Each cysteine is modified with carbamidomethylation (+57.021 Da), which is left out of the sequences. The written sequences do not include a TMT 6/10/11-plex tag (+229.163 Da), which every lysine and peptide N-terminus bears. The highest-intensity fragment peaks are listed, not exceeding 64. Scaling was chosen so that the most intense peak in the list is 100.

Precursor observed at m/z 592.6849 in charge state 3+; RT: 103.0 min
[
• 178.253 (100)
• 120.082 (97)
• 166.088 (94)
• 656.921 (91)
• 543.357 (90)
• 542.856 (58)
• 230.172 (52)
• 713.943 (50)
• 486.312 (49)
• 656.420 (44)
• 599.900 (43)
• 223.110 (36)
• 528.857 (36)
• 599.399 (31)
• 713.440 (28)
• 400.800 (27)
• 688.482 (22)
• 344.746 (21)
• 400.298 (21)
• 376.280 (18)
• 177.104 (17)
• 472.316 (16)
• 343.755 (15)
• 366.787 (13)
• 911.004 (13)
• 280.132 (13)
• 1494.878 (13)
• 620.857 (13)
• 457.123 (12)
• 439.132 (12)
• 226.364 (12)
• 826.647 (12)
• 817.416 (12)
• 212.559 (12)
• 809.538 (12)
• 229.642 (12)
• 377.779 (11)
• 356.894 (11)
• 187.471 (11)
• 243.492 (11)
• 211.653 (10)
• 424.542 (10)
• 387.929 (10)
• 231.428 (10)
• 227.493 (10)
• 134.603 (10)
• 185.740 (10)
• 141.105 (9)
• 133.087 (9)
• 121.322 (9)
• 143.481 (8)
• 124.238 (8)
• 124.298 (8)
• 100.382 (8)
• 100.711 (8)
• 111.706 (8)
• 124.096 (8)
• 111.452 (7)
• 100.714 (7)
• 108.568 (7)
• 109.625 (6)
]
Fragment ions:
120.082: F immonium
166.088: y1
223.110: y2
230.172: intact tag
280.132: y3
344.746: b2^2
486.312: b4^2
542.856: b5^2
599.399: b6^2
599.900: b6^2+i
656.420: b7^2
688.482: b2
713.440: b8^2
Ranking:
- TKPWLLNNAGGF - confident, 99%
Elemental formula: C78[13C]8H132N18[15N]2O20 | Monoisotopic mass: 1775.0136 Da | Share of listed intensity explained: 41% | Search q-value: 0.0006 | Protein's organism: Desulfitobacterium hafniense | Observed mass: 1775.033 Da | Cleavage: one end was not made by the enzyme

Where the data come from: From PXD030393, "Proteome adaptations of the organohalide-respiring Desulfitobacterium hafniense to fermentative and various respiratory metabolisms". organism=Desulfitobacterium hafniense DCB-2. Conditions of this sample: strain: DCB-2; material: cells; extract: OFF-Gel peptide fraction; fraction: 11. Digest: trypsin. Fragmentation by HCD; spectra measured on Orbitrap Fusion Lumos.